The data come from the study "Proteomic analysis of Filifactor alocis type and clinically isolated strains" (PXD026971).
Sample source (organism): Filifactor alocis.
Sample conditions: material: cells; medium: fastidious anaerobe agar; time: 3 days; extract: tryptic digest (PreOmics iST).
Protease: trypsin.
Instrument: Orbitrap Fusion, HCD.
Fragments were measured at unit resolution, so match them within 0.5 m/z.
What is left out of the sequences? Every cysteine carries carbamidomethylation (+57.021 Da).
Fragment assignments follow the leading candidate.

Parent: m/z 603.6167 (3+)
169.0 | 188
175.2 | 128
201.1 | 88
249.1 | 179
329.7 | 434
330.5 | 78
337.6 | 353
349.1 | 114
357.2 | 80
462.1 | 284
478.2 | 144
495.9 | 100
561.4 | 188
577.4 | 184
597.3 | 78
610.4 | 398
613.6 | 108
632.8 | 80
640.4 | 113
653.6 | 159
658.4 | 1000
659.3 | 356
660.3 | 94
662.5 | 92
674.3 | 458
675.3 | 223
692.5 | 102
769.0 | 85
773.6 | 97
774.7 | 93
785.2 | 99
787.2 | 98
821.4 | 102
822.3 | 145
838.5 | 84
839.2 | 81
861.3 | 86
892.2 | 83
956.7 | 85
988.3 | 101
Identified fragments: 175.2 [y1], 249.1 [a2], 329.7 [y6^2+], 462.1 [y4], 561.4 [y5], 640.4 [b5 or y6-H2O], 658.4 [y6], 659.3 [y6 iso1], 674.3 [b11^2+], 821.4 [y7], 988.3 [b8]
Possible sequences: {"YLM[+15.9949]DTYGQYPVGMVR": 0.90}
Mods: oxidation on M3; Molecular formula: C81H121N19O24S2; Backbone bonds with an ion: 5 of 14; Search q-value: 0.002